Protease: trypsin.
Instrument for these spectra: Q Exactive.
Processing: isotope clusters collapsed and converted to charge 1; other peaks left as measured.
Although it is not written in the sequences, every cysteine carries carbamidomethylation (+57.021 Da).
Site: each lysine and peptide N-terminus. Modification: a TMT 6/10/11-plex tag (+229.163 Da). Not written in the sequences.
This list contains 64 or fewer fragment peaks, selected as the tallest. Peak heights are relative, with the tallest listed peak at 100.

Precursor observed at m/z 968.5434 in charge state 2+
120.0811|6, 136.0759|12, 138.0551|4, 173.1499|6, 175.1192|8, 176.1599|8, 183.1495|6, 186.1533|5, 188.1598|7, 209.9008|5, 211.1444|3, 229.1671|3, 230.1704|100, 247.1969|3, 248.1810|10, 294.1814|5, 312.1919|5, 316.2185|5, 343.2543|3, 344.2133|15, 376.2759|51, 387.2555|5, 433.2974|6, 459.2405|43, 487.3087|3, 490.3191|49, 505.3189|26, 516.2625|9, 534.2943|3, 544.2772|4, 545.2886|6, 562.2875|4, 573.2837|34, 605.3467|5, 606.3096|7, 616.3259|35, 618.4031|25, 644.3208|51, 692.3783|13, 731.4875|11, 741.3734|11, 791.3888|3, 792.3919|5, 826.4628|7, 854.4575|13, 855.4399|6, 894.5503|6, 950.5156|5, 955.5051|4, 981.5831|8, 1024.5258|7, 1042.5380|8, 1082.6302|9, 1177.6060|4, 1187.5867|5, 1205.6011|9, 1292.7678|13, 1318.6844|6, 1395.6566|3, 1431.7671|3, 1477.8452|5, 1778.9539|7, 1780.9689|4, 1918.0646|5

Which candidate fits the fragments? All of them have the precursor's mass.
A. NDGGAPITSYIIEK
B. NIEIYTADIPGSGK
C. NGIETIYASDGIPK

NDGGAPITSYIIEK (A). Matched fragment ions of the b and y series: 21 for A, 3 for B and 2 for C.

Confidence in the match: high
Annotated peaks: {"230.1704": "intact tag", "376.2759": "y1", "644.3208": "b5", "459.2405": "b2", "616.3259": "a5", "573.2837": "b4", "505.3189": "y2", "618.4031": "y3", "344.2133": "b1", "854.4575": "b7", "1292.7678": "y9", "136.0759": "immonium Y", "731.4875": "y4", "741.3734": "b6", "1082.6302": "y7", "1205.6011": "b10", "516.2625": "b3", "981.5831": "y6", "1042.5380": "b9", "1024.5258": "b9-H2O", "826.4628": "a7", "545.2886": "a4", "183.1495": "internal PI-CO", "1318.6844": "b11", "894.5503": "y5", "312.1919": "internal PIT", "316.2185": "a1", "294.1814": "internal PIT-H2O", "1477.8452": "y12", "1187.5867": "b10-H2O", "955.5051": "b8", "562.2875": "internal PITSY", "1177.6060": "a10", "211.1444": "internal PI", "1431.7671": "b12", "487.3087": "y2-H2O"}